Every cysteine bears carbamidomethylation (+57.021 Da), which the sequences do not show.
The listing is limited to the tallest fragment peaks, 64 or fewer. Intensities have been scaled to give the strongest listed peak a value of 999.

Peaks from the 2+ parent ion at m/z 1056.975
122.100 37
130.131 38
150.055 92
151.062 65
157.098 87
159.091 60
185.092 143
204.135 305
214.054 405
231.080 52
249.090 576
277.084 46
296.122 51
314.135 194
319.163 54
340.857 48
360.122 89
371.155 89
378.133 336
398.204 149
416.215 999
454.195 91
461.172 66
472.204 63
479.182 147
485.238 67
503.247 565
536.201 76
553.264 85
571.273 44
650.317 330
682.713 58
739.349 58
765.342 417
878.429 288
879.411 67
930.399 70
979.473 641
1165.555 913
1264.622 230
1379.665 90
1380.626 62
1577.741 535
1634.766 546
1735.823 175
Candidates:
1) TM[Oxidation]ETGPTDVWTLDFSPDGK | 0.99
Molecular formula: C92H137N21O34S | Backbone bonds with an ion: 15 of 18 | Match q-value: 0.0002 | Order not fixed by the main ion series: T1-M2, P6-T7, G18-K19
Identified fragments:
204.14 y2+
319.16 y3+
416.22 y4+
503.25 y5+
650.32 y6+
765.34 y7+
878.43 y8+
979.47 y9+
1165.56 y10+
1264.62 y11+
1379.67 y12+
1577.74 y14+
1634.77 y15+
1735.82 y16+
249.09 b2+
378.13 b3+
479.18 b4+
536.20 b5+
398.20 y4-H2O+
485.24 y5-H2O+
185.09 b2-CH4SO+
231.08 b2-H2O+
314.14 b3-CH4SO+
360.12 b3-H2O+
461.17 b4-H2O+
472.20 b5-CH4SO+
930.40 b9-H2O+
277.08 int M[Oxidation]E
371.16 int GPTD
159.09 immonium W

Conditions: Organisms in this study: Spodoptera frugiperda and Trichoplusia ni. Sample details: strain: High Five; material: cells; extract: tryptic peptides, high pH reversed-phase prefractionated; method: MaxQuant Andromeda peak list, HCD FTMS. The protein sample was treated with trypsin for digestion. The software merged each recognised isotope cluster into one peak at charge 1.